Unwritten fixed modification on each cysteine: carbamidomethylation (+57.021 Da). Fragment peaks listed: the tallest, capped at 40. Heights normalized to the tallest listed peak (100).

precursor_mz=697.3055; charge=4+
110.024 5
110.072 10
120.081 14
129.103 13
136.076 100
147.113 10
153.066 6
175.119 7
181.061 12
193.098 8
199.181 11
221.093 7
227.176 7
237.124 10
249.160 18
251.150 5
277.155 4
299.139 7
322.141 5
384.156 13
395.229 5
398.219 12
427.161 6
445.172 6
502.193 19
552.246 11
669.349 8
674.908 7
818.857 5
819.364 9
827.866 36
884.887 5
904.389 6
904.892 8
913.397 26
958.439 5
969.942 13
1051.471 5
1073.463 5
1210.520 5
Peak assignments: 147.11 y1, 395.23 y3, 669.35 y5, 958.44 y8, 1073.46 y9, 1210.52 y10, 827.87 y14²⁺, 552.25 y14³⁺, 884.89 y15²⁺, 913.40 y16²⁺, 969.94 y17²⁺, 1051.47 y18²⁺, 129.10 y1-H2O, 277.16 y2-NH3, 818.86 y14-H2O²⁺, 904.39 y16-H2O²⁺, 904.89 y16-NH3²⁺, 193.10 internal YG-CO, 221.09 internal YG, 322.14 internal TYG, 384.16 internal YGY, 110.07 immonium H, 120.08 immonium F, 136.08 immonium Y, 819.36 y14-H2O²⁺ M+1
First choice: Q(deam)ATYGYYLGNPAEFHDSSDHHTFK
P(correct): 0.75
Next best: QATYGYYLGNPAEFHDSSDHHTFK as its M+1 isotope (0.15)
The extra dalton could be deamidation or an isotope peak.
Source protein: Reticulocalbin-1 (RCN1, Q15293)
Protein's organism: Homo sapiens

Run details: The analysed material came from Homo sapiens. Sample details: material: bladder tissue; method: LC-MS/MS, Q Exactive HF. Digestion was done with trypsin. Ion dissociation was performed by HCD.